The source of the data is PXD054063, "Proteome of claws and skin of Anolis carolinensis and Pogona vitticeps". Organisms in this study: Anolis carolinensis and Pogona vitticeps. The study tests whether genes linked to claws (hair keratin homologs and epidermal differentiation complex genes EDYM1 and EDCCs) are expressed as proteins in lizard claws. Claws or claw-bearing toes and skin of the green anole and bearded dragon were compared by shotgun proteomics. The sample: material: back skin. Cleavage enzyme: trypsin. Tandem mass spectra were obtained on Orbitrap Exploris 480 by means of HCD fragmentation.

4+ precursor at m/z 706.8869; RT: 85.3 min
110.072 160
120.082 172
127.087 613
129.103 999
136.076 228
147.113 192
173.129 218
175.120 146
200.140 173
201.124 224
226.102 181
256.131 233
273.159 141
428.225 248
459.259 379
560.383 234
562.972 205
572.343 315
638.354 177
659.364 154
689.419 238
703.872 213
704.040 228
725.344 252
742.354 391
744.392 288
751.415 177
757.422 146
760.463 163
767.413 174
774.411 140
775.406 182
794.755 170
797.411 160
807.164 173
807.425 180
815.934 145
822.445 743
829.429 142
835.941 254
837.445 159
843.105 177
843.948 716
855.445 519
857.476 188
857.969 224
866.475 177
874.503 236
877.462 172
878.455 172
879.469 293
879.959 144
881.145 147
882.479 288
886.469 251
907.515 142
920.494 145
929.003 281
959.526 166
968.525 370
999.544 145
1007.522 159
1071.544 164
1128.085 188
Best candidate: PGIVC(cam)TNLLVAPGQRFSVK(carb)GDIPSGAK
Match confidence: 0.35
Not ruled out: none
Neutral mass: 2823.518 Da
Fragment matches:
120.08 → imm. F
127.09 → a_2
129.10 → y_1-H2O
147.11 → y_1
200.14 → y_2-H2O
201.12 → y_2-NH3
459.26 → y_5
562.97 → y_16^3
572.34 → y_6
742.35 → b_7
744.39 → y_8
843.95 → y_16^2
855.45 → b_8
879.47 → y_17^2
920.49 → y_18-NH3^2
929.00 → y_18^2
968.53 → b_9